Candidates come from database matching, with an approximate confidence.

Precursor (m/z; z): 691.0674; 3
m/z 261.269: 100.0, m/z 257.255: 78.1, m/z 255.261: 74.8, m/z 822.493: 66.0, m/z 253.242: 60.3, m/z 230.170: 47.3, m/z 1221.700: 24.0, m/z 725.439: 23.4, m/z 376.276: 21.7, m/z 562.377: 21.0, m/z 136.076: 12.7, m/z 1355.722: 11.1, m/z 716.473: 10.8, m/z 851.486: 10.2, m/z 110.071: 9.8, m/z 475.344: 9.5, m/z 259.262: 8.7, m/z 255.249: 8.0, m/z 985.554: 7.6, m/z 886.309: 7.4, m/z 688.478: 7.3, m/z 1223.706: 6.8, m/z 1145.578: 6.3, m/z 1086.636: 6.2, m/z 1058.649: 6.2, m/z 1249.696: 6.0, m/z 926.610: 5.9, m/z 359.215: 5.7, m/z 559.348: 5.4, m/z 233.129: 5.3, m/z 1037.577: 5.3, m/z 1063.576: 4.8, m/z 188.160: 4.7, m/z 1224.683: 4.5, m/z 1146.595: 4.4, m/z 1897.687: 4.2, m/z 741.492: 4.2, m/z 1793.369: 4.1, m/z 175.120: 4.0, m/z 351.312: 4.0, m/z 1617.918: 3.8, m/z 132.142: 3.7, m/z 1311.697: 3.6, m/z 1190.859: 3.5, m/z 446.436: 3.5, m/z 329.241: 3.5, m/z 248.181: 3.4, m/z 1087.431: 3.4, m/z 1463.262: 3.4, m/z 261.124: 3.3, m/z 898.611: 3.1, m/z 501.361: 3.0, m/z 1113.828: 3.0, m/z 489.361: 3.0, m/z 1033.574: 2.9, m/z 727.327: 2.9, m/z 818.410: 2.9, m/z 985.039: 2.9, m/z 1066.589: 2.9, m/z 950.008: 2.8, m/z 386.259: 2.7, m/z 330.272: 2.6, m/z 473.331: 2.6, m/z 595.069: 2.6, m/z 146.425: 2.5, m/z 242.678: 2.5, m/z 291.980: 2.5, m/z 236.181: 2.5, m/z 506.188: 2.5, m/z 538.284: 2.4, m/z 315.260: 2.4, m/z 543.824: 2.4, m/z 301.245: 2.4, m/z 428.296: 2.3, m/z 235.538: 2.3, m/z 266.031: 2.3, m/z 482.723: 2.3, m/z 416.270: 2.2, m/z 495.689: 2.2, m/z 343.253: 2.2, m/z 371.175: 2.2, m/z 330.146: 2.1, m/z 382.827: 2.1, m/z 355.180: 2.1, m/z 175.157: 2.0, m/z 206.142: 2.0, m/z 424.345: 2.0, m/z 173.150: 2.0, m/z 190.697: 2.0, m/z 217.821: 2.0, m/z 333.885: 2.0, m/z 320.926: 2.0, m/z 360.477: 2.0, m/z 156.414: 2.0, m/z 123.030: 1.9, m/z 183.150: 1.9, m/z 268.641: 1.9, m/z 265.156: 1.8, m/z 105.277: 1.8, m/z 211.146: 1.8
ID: (tmt)-EK(tmt)PLC(cam)YPYSVK(tmt) (confidence 99%)
Modifications: a TMT 6/10/11-plex tag on the N-terminus, a TMT 6/10/11-plex tag on K2, carbamidomethylation on C5 and a TMT 6/10/11-plex tag on K11 | Formula: C88[13C]12H158N17[15N]3O24S | Share of listed intensity explained: 35% | Bond coverage: 9 of 10 | Source protein: Translocation protein SEC63 (MGAL_10B074798, A0A8B6FRU4) | Position in protein: 292-302 | Precursor neutral mass: 2070.180 Da | Order taken from the database: P3-L4
Peaks accounted for: 136.076 imm Y | 230.170 intact tag | 359.215 b1 | 371.175 int. PLC(cam) | 376.276 y1 | 475.344 y2 | 543.824 b5²⁺ | 562.377 y3 | 688.478 a2 | 716.473 b2 | 725.439 y4 | 822.493 y5 | 898.611 a4 | 926.610 b4 | 985.554 y6 | 1058.649 a5 | 1086.636 b5 | 1145.578 y7 | 1221.700 a6 | 1249.696 b6 | 1355.722 y9

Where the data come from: The origin of the sample is Mytilus galloprovincialis. Proteins were digested with trypsin. Analysis was carried out on LTQ Orbitrap Elite.